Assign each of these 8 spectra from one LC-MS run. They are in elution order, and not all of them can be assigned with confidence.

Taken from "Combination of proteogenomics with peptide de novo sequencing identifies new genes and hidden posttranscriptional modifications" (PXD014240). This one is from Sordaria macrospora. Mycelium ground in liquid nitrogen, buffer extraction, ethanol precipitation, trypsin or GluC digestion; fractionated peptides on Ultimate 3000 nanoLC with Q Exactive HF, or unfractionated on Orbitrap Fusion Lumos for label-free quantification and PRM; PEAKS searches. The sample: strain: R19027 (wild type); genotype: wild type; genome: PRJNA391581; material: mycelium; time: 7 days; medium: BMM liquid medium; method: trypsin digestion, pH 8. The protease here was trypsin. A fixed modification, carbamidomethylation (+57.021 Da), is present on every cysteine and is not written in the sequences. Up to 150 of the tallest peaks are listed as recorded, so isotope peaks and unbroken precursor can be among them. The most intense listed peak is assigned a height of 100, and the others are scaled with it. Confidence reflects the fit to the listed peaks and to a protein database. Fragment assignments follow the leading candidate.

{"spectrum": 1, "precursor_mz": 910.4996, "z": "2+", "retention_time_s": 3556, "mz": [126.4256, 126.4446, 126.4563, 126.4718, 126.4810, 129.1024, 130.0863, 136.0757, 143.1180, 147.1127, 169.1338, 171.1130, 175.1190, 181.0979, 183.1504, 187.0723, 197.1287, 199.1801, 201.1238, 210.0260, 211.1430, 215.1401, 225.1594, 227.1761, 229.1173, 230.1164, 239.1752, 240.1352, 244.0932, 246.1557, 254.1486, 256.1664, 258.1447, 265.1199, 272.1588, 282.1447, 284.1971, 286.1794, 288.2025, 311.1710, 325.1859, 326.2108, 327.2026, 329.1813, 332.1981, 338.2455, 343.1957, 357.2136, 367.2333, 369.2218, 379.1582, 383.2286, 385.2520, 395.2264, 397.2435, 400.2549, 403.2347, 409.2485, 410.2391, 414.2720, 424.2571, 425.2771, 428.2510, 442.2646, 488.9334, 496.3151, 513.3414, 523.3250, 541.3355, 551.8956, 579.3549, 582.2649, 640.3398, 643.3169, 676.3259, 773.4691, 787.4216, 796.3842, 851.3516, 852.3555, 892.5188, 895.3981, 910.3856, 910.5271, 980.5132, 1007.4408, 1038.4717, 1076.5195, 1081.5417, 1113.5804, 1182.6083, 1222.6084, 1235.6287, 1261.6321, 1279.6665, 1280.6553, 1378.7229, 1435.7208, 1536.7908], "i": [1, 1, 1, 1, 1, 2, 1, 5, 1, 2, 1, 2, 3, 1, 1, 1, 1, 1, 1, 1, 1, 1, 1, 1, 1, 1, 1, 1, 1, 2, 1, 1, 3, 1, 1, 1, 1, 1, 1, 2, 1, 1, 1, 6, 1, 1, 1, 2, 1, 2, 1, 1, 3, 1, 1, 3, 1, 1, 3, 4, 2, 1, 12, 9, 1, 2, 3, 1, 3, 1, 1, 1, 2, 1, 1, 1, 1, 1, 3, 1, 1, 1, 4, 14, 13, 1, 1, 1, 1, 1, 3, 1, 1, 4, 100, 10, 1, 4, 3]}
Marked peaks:
| m/z | ion |
|---|---|
| 143.1180 | a2 |
| 169.1338 | VP-CO internal |
| 171.1130 | b2 |
| 175.1190 | y1 |
| 183.1504 | PL-CO internal |
| 197.1287 | VP internal |
| 211.1430 | PL internal |
| 215.1401 | IT internal |
| 240.1352 | TGV-H2O internal |
| 254.1486 | GVP internal |
| 258.1447 | TGV internal |
| 272.1588 | ITG internal |
| 284.1971 | b3 |
| 288.2025 | y2 |
| 325.1859 | GAVP internal |
| 343.1957 | AITG internal |
| 367.2333 | b4-H2O |
| 385.2520 | b4 |
| 414.2720 | a5 |
| 424.2571 | b5-H2O |
| 442.2646 | b5 |
| 513.3414 | a6 |
| 523.3250 | b6-H2O |
| 541.3355 | b6 |
| 640.3398 | y13(2+) |
| 980.5132 | y10 |
| 1081.5417 | y11 |
| 1182.6083 | y12 |
| 1261.6321 | y13-H2O |
| 1279.6665 | y13 |
| 1378.7229 | y14 |
| 1435.7208 | b16 |
| 1536.7908 | y16 |
Assignment: VAITGVPTTPSSN[-17.0265]GAVPLR - likely

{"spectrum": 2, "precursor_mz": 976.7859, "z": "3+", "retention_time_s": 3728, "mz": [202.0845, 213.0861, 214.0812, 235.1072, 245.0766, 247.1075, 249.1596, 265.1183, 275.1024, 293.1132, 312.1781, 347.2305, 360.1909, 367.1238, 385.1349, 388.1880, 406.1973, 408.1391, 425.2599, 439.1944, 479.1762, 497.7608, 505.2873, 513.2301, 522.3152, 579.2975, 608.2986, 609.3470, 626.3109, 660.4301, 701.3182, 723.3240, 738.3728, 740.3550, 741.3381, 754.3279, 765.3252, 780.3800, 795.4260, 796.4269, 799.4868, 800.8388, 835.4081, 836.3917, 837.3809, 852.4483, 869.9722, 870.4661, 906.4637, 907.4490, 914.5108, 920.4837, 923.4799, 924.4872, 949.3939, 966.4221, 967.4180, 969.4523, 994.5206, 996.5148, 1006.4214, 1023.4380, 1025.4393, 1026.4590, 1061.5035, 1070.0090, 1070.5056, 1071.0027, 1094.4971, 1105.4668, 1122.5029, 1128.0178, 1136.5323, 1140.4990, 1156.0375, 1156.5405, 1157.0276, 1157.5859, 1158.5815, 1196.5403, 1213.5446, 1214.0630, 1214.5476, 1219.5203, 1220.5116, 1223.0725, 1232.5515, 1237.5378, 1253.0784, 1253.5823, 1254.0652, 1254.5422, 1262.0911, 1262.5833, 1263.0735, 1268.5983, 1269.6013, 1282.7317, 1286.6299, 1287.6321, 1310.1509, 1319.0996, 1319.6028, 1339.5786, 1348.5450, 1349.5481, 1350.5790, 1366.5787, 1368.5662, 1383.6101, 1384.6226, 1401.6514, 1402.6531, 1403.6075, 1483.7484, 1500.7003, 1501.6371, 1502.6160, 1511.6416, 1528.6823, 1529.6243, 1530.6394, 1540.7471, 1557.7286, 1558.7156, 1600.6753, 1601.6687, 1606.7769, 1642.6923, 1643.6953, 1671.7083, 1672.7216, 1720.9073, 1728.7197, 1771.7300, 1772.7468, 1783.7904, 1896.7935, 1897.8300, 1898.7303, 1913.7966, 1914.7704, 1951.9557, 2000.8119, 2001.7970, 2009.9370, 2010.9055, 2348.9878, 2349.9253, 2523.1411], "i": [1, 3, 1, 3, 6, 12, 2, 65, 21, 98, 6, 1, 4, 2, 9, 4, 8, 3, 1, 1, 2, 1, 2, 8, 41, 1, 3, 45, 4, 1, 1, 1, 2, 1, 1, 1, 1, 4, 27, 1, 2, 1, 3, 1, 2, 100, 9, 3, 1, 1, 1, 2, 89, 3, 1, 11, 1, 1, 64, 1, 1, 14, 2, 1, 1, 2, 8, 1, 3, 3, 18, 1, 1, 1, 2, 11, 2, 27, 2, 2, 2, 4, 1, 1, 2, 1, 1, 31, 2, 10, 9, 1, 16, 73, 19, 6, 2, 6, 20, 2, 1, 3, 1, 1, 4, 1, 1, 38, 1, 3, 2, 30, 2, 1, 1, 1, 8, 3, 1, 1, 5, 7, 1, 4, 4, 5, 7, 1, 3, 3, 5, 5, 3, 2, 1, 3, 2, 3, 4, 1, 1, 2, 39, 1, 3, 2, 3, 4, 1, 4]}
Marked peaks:
| m/z | ion |
|---|---|
| 213.0861 | PD internal |
| 235.1072 | YA internal |
| 245.0766 | DE internal |
| 265.1183 | a2 |
| 275.1024 | b2-H2O |
| 293.1132 | b2 |
| 312.1781 | y2 |
| 385.1349 | PDGD internal |
| 388.1880 | b3-H2O |
| 406.1973 | b3 |
| 408.1391 | DEY internal |
| 425.2599 | y3 |
| 479.1762 | DEYA internal |
| 497.7608 | y9(2+) |
| 505.2873 | y4-NH3 |
| 513.2301 | PDGDK internal |
| 522.3152 | y4 |
| 579.2975 | y10(2+) |
| 609.3470 | y5 |
| 626.3109 | PDGDKL internal |
| 795.4260 | y6 |
| 796.4269 | y6 13C |
| 835.4081 | y7-NH3 |
| 852.4483 | y7 |
| 906.4637 | y8-NH3 |
| 923.4799 | y8 |
| 924.4872 | y8 13C |
| 994.5206 | y9 |
| 1061.5035 | y19-NH3(2+) |
| 1070.0090 | y19(2+) |
| 1156.0375 | y21(2+) |
| 1157.5859 | y10 |
| 1158.5815 | y10 13C |
| 1213.5446 | y22(2+) |
| 1253.0784 | y23-H2O(2+) |
| 1253.5823 | y23-NH3(2+) |
| 1262.0911 | y23(2+) |
| 1268.5983 | y11-H2O |
| 1269.6013 | y11-H2O 13C |
| 1286.6299 | y11 |
| 1287.6321 | y11 13C |
| 1401.6514 | y12 |
| 1402.6531 | y12 13C |
| 1557.7286 | y14 |
| 1783.7904 | y16-NH3 |
| 1897.8300 | y17 |
| 2010.9055 | y18 |
| 2523.1411 | y23 |
Assignment: EYIPDGDKLD[-18.0106]NEGVDEYAAGWSPLHR - likely / EYIPDGDKLDNE[-18.0106]GVDEYAAGWSPLHR - unlikely

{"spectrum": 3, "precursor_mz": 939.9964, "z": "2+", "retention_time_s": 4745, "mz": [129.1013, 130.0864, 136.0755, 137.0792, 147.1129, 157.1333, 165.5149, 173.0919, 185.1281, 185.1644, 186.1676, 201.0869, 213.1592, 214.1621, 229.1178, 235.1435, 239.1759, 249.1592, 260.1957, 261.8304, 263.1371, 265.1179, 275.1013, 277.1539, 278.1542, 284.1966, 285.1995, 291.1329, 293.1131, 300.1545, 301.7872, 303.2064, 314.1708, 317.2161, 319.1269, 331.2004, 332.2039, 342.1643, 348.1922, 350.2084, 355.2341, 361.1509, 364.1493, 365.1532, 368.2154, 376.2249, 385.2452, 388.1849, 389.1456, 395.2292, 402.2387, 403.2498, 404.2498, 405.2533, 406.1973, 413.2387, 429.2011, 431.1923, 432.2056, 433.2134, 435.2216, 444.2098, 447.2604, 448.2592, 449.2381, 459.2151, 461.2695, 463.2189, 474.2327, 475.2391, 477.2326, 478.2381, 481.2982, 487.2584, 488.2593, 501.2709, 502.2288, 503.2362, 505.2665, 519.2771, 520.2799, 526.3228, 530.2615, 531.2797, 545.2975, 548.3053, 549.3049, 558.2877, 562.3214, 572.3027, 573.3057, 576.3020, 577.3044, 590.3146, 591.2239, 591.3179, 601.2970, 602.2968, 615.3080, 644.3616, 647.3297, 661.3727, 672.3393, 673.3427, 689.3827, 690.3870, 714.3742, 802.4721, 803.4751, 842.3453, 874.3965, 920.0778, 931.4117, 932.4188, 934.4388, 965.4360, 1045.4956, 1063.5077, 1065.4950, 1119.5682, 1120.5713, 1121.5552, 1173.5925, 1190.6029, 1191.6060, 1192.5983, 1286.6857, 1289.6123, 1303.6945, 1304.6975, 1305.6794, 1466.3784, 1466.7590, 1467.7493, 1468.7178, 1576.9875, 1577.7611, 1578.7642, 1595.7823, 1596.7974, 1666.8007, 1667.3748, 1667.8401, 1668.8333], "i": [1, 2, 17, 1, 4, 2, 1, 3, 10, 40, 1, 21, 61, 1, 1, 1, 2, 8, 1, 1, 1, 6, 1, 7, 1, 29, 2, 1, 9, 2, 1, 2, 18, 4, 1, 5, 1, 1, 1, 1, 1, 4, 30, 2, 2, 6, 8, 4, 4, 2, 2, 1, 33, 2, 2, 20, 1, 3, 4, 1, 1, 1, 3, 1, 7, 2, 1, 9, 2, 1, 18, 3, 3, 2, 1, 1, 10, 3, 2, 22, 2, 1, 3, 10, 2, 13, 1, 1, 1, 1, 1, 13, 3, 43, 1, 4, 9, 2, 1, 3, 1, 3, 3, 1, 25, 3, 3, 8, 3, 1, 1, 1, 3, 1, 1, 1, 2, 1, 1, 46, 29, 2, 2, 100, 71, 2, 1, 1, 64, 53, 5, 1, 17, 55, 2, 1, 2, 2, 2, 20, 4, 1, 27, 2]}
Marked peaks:
| m/z | ion |
|---|---|
| 129.1013 | y1-H2O |
| 130.0864 | y1-NH3 |
| 136.0755 | Imm-Y |
| 137.0792 | Imm-Y 13C |
| 147.1129 | y1 |
| 157.1333 | LA-CO internal |
| 173.0919 | AE-CO internal |
| 185.1281 | LA internal |
| 185.1644 | a2 |
| 186.1676 | a2 13C |
| 201.0869 | AE internal |
| 213.1592 | b2 |
| 214.1621 | b2 13C |
| 249.1592 | YL-CO internal |
| 260.1957 | y2 |
| 265.1179 | EY-CO internal |
| 275.1013 | EY-H2O internal |
| 277.1539 | YL internal |
| 278.1542 | YL internal 13C |
| 284.1966 | b3 |
| 285.1995 | b3 13C |
| 293.1131 | EY internal |
| 314.1708 | LAE internal |
| 317.2161 | y3 |
| 348.1922 | YLA internal |
| 364.1493 | AEY internal |
| 365.1532 | AEY internal 13C |
| 376.2249 | YLV internal |
| 385.2452 | a4 |
| 388.1849 | EYL-H2O internal |
| 389.1456 | AN[-17.0265]GY internal |
| 395.2292 | b4-H2O |
| 404.2498 | y4 |
| 405.2533 | y4 13C |
| 406.1973 | EYL internal |
| 413.2387 | b4 |
| 431.1923 | N[-17.0265]GYL internal |
| 447.2604 | YLVA internal |
| 448.2592 | YLVA internal 13C |
| 477.2326 | LAEY internal |
| 478.2381 | LAEY internal 13C |
| 501.2709 | y5-H2O |
| 519.2771 | y5 |
| 520.2799 | y5 13C |
| 548.3053 | a5 |
| 549.3049 | a5 13C |
| 558.2877 | b5-H2O |
| 572.3027 | y6-H2O |
| 573.3057 | y6-H2O 13C |
| 576.3020 | b5 |
| 577.3044 | b5 13C |
| 590.3146 | y6 |
| 591.3179 | y6 13C |
| 689.3827 | b6 |
| 690.3870 | b6 13C |
| 802.4721 | y8 |
| 803.4751 | y8 13C |
| 1119.5682 | y11 |
| 1120.5713 | y11 13C |
| 1173.5925 | b11-NH3 |
| 1190.6029 | b11 |
| 1191.6060 | b11 13C |
| 1303.6945 | y13 |
| 1304.6975 | y13 13C |
| 1466.7590 | y14 |
| 1577.7611 | y15-H2O |
| 1578.7642 | y15-NH3 |
| 1595.7823 | y15 |
Assignment: VLAEYLAN[-17.0265]GYLVADSGLK - likely

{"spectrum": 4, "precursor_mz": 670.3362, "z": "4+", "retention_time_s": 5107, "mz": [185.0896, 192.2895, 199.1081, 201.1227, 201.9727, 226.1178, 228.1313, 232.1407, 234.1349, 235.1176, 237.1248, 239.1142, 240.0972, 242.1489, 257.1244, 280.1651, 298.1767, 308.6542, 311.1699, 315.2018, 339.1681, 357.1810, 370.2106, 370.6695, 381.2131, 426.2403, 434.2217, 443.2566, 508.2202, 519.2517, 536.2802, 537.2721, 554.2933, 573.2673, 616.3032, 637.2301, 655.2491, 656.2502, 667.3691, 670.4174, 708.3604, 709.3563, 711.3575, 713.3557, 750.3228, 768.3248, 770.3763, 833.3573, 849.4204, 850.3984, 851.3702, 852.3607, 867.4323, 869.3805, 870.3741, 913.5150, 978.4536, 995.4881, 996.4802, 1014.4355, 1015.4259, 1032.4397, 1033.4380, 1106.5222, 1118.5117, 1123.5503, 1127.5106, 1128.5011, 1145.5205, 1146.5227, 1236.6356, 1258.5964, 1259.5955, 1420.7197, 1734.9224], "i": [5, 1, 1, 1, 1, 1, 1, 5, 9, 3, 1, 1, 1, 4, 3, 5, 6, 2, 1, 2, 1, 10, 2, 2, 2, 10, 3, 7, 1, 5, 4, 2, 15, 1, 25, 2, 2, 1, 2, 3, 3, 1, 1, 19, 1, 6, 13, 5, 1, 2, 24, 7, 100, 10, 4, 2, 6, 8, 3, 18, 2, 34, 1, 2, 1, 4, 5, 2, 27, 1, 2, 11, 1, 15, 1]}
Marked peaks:
| m/z | ion |
|---|---|
| 185.0896 | PS internal |
| 201.1227 | SL internal |
| 226.1178 | QP internal |
| 232.1407 | y2 |
| 235.1176 | b2 |
| 242.1489 | LQ internal |
| 257.1244 | QQ internal |
| 280.1651 | LPS-H2O internal |
| 298.1767 | LPS internal |
| 308.6542 | y6(2+) |
| 357.1810 | y7(2+) |
| 370.2106 | LQQ internal |
| 434.2217 | y9(2+) |
| 519.2517 | y5 |
| 554.2933 | PSLQQ internal |
| 573.2673 | b9(2+) |
| 616.3032 | y6 |
| 637.2301 | b5-H2O |
| 655.2491 | b5 |
| 656.2502 | b5 13C |
| 713.3557 | y7 |
| 750.3228 | b6-H2O |
| 768.3248 | b6 |
| 770.3763 | y8 |
| 849.4204 | y9-H2O |
| 850.3984 | y9-NH3 |
| 851.3702 | b7-H2O |
| 867.4323 | y9 |
| 869.3805 | b7 |
| 978.4536 | y10-NH3 |
| 995.4881 | y10 |
| 1014.4355 | b8-H2O |
| 1032.4397 | b8 |
| 1033.4380 | b8 13C |
| 1106.5222 | y11-NH3 |
| 1123.5503 | y11 |
| 1127.5106 | b9-H2O |
| 1145.5205 | b9 |
| 1146.5227 | b9 13C |
| 1236.6356 | y12 |
| 1258.5964 | b10 |
| 1259.5955 | b10 13C |
| 1420.7197 | y14 |
Assignment: HPW[+3.9949]DDITYLLPSLQQPGPPGTEGR - probable

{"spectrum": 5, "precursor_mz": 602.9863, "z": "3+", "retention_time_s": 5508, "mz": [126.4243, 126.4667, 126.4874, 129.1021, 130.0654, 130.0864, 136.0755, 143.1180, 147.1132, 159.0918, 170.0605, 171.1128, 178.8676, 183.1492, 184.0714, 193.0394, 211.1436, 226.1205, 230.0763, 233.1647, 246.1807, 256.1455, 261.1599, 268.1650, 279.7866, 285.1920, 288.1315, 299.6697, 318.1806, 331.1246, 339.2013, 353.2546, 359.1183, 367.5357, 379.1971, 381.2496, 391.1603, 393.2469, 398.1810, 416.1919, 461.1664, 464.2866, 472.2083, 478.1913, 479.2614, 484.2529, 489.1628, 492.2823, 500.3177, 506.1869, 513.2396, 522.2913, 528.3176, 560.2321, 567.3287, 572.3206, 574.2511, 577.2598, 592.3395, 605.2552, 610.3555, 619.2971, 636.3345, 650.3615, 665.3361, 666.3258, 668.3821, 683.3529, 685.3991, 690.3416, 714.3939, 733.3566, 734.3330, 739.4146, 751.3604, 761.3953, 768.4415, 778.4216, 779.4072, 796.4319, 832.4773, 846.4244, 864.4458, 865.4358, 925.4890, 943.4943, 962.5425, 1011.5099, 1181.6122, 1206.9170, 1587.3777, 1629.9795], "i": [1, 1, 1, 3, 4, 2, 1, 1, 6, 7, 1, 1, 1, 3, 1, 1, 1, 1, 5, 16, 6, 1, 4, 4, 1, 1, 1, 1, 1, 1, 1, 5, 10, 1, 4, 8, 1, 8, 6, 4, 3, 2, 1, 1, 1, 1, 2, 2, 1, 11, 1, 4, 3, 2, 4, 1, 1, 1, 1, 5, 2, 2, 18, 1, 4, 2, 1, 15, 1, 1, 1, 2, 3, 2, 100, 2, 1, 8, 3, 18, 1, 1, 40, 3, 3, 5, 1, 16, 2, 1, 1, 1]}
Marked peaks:
| m/z | ion |
|---|---|
| 129.1021 | y1-H2O |
| 130.0864 | y1-NH3 |
| 143.1180 | LG-CO internal |
| 147.1132 | y1 |
| 159.0918 | Imm-W |
| 171.1128 | LG internal |
| 183.1492 | PL-CO internal |
| 211.1436 | PL internal |
| 230.0763 | N[+0.9840]N internal |
| 233.1647 | LF-CO internal |
| 246.1807 | y2 |
| 261.1599 | LF internal |
| 268.1650 | PLG internal |
| 288.1315 | b2 |
| 318.1806 | GLF internal |
| 339.2013 | QPL internal |
| 359.1183 | N[+0.9840]NE internal |
| 381.2496 | PLGL internal |
| 391.1603 | NEF internal |
| 393.2469 | y3 |
| 398.1810 | b3-H2O |
| 416.1919 | b3 |
| 506.1869 | N[+0.9840]NEF internal |
| 513.2396 | b4 |
| 522.2913 | y4 |
| 528.3176 | PLGLF internal |
| 636.3345 | y5 |
| 665.3361 | b6-H2O |
| 666.3258 | b6-NH3 |
| 683.3529 | b6 |
| 733.3566 | y6-H2O |
| 734.3330 | y6-NH3 |
| 751.3604 | y6 |
| 768.4415 | a7 |
| 778.4216 | b7-H2O |
| 779.4072 | b7-NH3 |
| 796.4319 | b7 |
| 846.4244 | y7-H2O |
| 864.4458 | y7 |
| 925.4890 | b8-H2O |
| 943.4943 | b8 |
| 1011.5099 | y8 |
| 1181.6122 | y10 |
Assignment: WTQPLGLFIN[+0.9840]NEFVK - confident

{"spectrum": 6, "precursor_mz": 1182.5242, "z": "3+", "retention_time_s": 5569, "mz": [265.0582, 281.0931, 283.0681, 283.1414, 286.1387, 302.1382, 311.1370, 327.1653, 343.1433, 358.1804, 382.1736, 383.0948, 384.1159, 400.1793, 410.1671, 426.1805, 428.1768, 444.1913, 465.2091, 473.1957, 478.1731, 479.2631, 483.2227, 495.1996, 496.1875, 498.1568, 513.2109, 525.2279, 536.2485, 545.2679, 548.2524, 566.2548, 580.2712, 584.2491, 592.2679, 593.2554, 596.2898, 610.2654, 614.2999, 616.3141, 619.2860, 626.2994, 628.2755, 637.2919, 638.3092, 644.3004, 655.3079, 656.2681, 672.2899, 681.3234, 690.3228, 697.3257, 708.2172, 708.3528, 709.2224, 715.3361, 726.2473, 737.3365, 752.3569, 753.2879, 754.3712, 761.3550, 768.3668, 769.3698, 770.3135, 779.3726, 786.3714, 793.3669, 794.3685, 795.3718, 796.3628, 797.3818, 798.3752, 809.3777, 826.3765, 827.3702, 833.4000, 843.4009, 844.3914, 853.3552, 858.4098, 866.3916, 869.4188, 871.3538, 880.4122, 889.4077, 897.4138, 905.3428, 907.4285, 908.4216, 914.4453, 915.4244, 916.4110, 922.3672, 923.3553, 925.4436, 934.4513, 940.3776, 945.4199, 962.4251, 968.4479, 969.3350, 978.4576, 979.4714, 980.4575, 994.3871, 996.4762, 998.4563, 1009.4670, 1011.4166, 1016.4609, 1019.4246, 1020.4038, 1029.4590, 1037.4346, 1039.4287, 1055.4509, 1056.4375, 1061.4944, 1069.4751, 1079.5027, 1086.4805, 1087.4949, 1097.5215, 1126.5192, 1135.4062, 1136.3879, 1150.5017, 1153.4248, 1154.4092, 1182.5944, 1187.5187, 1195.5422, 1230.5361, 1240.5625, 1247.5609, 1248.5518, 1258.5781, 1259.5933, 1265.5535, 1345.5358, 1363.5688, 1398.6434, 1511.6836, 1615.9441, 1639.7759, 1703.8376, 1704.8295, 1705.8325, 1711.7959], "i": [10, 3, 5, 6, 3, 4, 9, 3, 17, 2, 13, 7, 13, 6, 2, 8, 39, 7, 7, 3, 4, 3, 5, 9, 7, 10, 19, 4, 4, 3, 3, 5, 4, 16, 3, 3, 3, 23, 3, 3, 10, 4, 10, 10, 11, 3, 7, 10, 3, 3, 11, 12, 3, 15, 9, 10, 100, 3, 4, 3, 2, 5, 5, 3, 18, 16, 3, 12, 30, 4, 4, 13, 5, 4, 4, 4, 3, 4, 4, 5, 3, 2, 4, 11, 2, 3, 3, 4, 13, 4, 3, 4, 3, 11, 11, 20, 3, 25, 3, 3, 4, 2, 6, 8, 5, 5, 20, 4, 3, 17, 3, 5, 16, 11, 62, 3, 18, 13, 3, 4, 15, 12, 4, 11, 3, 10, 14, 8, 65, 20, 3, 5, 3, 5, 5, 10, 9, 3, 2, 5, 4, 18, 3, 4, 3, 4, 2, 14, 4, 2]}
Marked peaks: -
Assignment: none found

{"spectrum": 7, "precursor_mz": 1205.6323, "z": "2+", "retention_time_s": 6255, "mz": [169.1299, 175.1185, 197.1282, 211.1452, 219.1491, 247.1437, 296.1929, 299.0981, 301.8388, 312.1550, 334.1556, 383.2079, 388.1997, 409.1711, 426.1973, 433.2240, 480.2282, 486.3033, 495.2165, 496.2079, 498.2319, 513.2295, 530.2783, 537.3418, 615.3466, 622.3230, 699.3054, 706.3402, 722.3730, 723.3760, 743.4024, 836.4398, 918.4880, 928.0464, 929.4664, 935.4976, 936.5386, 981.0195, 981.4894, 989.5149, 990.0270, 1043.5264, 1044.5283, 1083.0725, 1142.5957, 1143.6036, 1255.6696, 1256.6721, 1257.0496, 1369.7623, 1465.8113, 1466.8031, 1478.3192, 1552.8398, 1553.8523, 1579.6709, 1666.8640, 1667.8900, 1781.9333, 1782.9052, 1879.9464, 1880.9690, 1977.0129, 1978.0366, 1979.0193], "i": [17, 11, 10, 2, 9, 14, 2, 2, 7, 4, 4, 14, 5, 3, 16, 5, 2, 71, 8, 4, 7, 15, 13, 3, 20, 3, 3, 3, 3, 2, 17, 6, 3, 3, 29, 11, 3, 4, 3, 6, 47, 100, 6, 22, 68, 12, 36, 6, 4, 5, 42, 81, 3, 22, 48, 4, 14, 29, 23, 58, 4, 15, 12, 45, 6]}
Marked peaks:
| m/z | ion |
|---|---|
| 175.1185 | y1 |
| 197.1282 | PV internal |
| 211.1452 | PL internal |
| 219.1491 | a2 |
| 247.1437 | b2 |
| 334.1556 | FW internal |
| 383.2079 | WPV internal |
| 426.1973 | PVNN[+0.9840] internal |
| 433.2240 | b3 |
| 486.3033 | y4 |
| 513.2295 | PVNN[+0.9840]S internal |
| 530.2783 | b4 |
| 537.3418 | PLLVN internal |
| 615.3466 | y5 |
| 743.4024 | y6 |
| 981.0195 | y17-NH3(2+) |
| 989.5149 | y17(2+) |
| 1043.5264 | y8 |
| 1044.5283 | y8 13C |
| 1142.5957 | y9 |
| 1143.6036 | y9 13C |
| 1255.6696 | y10 |
| 1256.6721 | y10 13C |
| 1465.8113 | y12 |
| 1552.8398 | y13 |
| 1667.8900 | y14 |
| 1781.9333 | y15 |
| 1880.9690 | y16 |
| 1978.0366 | y17 |
Assignment: VFWPVNN[+0.9840]SPLLVNWQEPTLR - possible / VFWPVN[+0.9840]NSPLLVNWQEPTLR - possible

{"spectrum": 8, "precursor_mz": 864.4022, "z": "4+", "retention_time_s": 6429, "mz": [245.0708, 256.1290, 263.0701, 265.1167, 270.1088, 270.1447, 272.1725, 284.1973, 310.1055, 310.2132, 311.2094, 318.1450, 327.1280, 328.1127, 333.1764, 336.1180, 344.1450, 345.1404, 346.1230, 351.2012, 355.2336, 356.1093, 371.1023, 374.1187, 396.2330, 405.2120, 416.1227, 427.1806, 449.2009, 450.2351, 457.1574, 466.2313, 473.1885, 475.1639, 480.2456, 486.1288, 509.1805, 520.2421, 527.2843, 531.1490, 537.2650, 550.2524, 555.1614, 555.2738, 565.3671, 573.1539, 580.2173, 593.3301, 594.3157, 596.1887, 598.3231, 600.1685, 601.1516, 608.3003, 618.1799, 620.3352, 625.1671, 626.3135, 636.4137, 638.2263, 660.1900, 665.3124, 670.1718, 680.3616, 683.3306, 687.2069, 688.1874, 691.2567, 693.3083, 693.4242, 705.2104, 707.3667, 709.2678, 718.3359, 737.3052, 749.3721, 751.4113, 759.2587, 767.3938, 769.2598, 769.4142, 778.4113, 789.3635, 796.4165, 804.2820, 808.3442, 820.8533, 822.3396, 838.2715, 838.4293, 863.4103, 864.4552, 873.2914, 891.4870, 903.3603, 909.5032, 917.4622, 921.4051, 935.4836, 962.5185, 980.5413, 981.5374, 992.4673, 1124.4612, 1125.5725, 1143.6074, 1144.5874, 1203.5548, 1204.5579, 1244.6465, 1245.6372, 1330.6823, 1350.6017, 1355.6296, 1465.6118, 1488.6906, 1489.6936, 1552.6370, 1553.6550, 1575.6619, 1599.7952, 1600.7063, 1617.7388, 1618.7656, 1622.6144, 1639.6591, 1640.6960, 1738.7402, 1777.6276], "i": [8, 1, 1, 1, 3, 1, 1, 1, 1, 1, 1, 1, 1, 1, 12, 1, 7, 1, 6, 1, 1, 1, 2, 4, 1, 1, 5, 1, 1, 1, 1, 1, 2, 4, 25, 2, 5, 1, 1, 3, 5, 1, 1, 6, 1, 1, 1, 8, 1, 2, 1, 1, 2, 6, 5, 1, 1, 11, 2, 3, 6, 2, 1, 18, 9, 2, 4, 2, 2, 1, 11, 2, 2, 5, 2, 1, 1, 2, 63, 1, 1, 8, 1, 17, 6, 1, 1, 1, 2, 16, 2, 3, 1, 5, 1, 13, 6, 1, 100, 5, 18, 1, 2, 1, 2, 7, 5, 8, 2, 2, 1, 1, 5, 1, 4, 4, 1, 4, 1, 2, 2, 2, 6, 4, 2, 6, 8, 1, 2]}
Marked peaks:
| m/z | ion |
|---|---|
| 256.1290 | PAS internal |
| 263.0701 | DM[+15.9949] internal |
| 265.1167 | YT internal |
| 270.1088 | b3-H2O |
| 284.1973 | GIL internal |
| 327.1280 | b4-H2O |
| 328.1127 | TED-H2O internal |
| 333.1764 | y3 |
| 344.1450 | DEV internal |
| 345.1404 | b4 |
| 346.1230 | TED internal |
| 355.2336 | LAGI internal |
| 356.1093 | EDE-H2O internal |
| 374.1187 | EDE internal |
| 416.1227 | M[+15.9949]N[-17.0265]GN internal |
| 473.1885 | EDEV internal |
| 475.1639 | TEDE internal |
| 480.2456 | y4 |
| 527.2843 | a6 |
| 537.2650 | b6-H2O |
| 555.2738 | b6 |
| 565.3671 | PLAGIL internal |
| 593.3301 | y5 |
| 598.3231 | a7 |
| 608.3003 | b7-H2O |
| 626.3135 | b7 |
| 665.3124 | b8-H2O |
| 680.3616 | y6 |
| 683.3306 | b8 |
| 749.3721 | y7-H2O |
| 767.3938 | y7 |
| 778.4113 | b9-H2O |
| 796.4165 | b9 |
| 838.4293 | y8 |
| 891.4870 | b10-H2O |
| 909.5032 | b10 |
| 917.4622 | y9-H2O |
| 935.4836 | y9 |
| 962.5185 | b11-H2O |
| 980.5413 | b11 |
| 981.5374 | b11 13C |
| 1125.5725 | b12-H2O |
| 1143.6074 | b12 |
| 1203.5548 | y12 |
| 1204.5579 | y12 13C |
| 1244.6465 | b13 |
| 1350.6017 | y13 |
| 1465.6118 | y14 |
| 1552.6370 | y15 |
| 1617.7388 | b16 |
| 1639.6591 | y16 |
| 1738.7402 | y17 |
Assignment: ASEGPLAGILAYTEDEVVSSDM[+15.9949]N[-17.0265]GNPASSIFDAK - unlikely / ASEGPLAGILAYTEDEVVSSDM[+15.9949]NGN[-17.0265]PASSIFDAK - unlikely